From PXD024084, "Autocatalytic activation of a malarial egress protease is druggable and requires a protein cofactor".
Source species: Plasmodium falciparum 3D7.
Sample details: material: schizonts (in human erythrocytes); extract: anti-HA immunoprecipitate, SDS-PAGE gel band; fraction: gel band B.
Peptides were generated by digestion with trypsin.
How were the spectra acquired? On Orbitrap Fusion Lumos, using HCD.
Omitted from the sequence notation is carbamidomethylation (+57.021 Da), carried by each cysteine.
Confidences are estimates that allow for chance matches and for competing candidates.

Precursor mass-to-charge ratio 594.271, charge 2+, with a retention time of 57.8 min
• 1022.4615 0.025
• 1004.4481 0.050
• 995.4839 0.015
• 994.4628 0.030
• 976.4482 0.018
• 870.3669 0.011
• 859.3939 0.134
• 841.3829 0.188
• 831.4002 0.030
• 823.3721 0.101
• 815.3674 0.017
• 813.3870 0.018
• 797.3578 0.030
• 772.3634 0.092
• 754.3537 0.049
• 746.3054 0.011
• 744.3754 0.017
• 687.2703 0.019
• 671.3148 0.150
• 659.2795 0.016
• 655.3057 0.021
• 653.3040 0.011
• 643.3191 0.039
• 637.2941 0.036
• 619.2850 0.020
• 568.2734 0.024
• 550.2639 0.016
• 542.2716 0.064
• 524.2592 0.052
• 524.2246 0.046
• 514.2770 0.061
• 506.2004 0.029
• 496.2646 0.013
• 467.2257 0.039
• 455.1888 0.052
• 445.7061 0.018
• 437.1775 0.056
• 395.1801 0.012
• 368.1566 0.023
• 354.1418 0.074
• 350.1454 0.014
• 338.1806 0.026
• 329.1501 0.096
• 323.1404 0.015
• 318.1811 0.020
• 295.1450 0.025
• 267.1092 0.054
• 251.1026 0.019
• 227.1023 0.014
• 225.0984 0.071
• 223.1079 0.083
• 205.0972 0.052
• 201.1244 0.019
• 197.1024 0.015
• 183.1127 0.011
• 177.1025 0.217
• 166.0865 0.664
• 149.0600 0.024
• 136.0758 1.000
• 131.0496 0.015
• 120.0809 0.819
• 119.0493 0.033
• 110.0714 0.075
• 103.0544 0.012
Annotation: y1+ +F (166.0865); y2+ +Y (329.1501); y7+ (870.3669); b2+ +GF (205.0972); b3+ +I (318.1811); b5+ +SH (542.2716); b6+ +E (671.3148); b7+ +T (772.3634); b8+ +S (859.3939); b9+ +Y (1022.4615); b5-H2O+ (524.2592); b6-H2O+ (653.3040); b7-H2O+ (754.3537); b8-H2O+ (841.3829); b9-H2O+ (1004.4481); a2+ (177.1025); a5+ (514.2770); a6+ (643.3191); a8+ (831.4002); a9+ (994.4628); int(IS-H2O) (183.1127); int(SH-CO) (197.1024); int(IS) (201.1244); int(SY-CO) (223.1079); int(SH) (225.0984); int(SY) (251.1026); int(HE) (267.1092); int(ISH) (338.1806); int(HET-H2O) (350.1454); int(SHE) (354.1418); int(HET) (368.1566); int(SHET) (455.1888); int(ISHE) (467.2257); immonium H (110.0714); immonium F (120.0809); immonium Y (136.0758)
Call: GFISHETSYF
Confidence: near certain, 99%
Calculated mass: 1186.5295 Da; Bonds covered: 7 of 9; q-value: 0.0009; Species: Plasmodium falciparum; Measured neutral mass: 1186.527 Da; Peptide ends: one end was not made by the enzyme; Residues whose order the peaks leave open: G1-F2, S4-H5